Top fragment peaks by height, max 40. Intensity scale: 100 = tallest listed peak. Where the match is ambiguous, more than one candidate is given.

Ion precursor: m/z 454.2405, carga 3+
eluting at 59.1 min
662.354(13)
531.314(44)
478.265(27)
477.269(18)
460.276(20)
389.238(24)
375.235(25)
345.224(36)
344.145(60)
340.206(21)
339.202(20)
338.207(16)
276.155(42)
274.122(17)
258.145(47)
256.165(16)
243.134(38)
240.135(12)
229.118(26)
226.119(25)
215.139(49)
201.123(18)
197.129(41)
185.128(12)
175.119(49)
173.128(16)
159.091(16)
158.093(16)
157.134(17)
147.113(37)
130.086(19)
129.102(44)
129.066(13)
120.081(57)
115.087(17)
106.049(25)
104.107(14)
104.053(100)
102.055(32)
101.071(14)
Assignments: y1 +K (147.113), y2 +E (276.155), y3 +I (389.238), y4 +A (460.276), y5 +A (531.314), y6 +M (662.354), b2 +EI (243.134), y1-H2O (129.102), y1-NH3 (130.086), y2-H2O (258.145), b3-H2O (338.207), a1 (102.055), a2 (215.139), internal AI-CO (157.134), internal AI (185.128), internal LD-CO (201.123), internal LD (229.118), internal AAI (256.165), internal MAA (274.122), internal LDD (344.145), imm M (104.053)
Sequence: EILDDLMAAIEK
P(correct): 0.99
Modifications: none
Molecular formula: C59H101N13O21S
Monoisotopic mass: 1359.6956 Da
Precursor mass error: +3.0 ppm
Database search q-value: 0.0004
Measured neutral mass: 1359.700 Da
Residues the ladder does not order: E1-I2, L3-L6

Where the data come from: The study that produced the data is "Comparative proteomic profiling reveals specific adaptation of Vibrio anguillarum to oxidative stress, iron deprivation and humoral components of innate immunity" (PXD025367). The study examines how the fish pathogen Vibrio anguillarum adapts its proteome to conditions mimicking vibriosis: growth phase, oxidative stress, iron limitation and exposure to salmon serum (complement). Cell pellets and secretomes were profiled by label-free proteomics. Experimental condition: organism: Vibrio anguillarum. Proteins were subjected to digestion with trypsin. The instrument was Q Exactive, and the fragmentation method was HCD.